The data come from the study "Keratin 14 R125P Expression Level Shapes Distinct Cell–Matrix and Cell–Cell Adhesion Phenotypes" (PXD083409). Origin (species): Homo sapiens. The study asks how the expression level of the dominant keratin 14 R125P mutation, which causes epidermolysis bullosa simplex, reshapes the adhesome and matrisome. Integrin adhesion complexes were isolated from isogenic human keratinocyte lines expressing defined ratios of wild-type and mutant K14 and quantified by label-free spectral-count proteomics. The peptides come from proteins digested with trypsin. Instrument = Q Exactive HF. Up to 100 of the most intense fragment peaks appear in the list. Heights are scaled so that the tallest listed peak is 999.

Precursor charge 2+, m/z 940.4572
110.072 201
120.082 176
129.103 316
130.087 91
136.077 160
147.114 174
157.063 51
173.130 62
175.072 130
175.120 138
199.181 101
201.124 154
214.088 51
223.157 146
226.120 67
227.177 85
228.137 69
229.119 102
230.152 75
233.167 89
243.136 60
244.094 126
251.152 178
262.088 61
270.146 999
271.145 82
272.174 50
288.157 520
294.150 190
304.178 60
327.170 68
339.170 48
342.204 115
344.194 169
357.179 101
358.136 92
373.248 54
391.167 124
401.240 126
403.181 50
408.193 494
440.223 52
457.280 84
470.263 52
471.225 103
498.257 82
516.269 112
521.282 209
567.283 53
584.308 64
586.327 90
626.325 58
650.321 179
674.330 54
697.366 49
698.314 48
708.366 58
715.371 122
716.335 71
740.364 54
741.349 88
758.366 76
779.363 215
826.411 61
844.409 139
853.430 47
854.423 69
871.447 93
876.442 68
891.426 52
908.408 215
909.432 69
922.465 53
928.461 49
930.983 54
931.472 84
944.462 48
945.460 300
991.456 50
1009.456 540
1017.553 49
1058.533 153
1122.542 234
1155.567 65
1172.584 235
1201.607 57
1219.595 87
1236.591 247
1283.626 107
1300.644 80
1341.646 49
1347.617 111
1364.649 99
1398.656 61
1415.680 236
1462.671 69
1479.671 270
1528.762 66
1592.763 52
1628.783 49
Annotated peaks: 147.11 (y1), 294.15 (y2), 408.19 (y3), 521.28 (y4), 650.32 (y5), 779.36 (y6), 908.41 (y7), 1009.46 (y8), 1122.54 (y9), 1236.59 (y10), 1364.65 (y11), 1479.67 (y12), 1592.76 (y13), 853.43 (y14^2+), 175.07 (b2), 288.16 (b3), 401.24 (b4), 516.27 (b5), 758.37 (b7), 129.10 (y1-18), 130.09 (y1-17), 230.15 (y2-64), 344.19 (y3-64), 391.17 (y3-17), 457.28 (y4-64), 586.33 (y5-64), 715.37 (y6-64), 844.41 (y7-64), 945.46 (y8-64), 991.46 (y8-18), 1172.58 (y10-64), 1300.64 (y11-64), 1347.62 (y11-17), 1415.68 (y12-64), 1528.76 (y13-64), 157.06 (b2-18), 270.15 (b3-18), 498.26 (b5-18), 626.33 (b6-18), 740.36 (b7-18), 741.35 (b7-17), 854.42 (b8-17), 373.25 (a4), 173.13 (int SL-28), 199.18 (int LL-28), 201.12 (int SL), 227.18 (int LL), 228.14 (int NL), 229.12 (int LD), 243.14 (int EI), 244.09 (int DQ), 262.09 (int NM[Oxidation]), 342.20 (int LLD), 357.18 (int LDQ), 358.14 (int DQN), 470.26 (int LLDQ), 471.23 (int LDQN)
Rank 1: SSLLDQNLTEEEINM[Oxidation]K [very high]
PTMs: oxidation on M15 | Molecular formula: C77H130N20O32S | Calculated mass: 1878.8881 Da | Precursor mass error: +6.3 ppm | Share of listed intensity explained: 73% | From protein: Dystonin (DST, Q03001) | Location: 591-606 | Taxon: Homo sapiens | Neutral mass: 1878.900 Da | Stretches of unproven order: none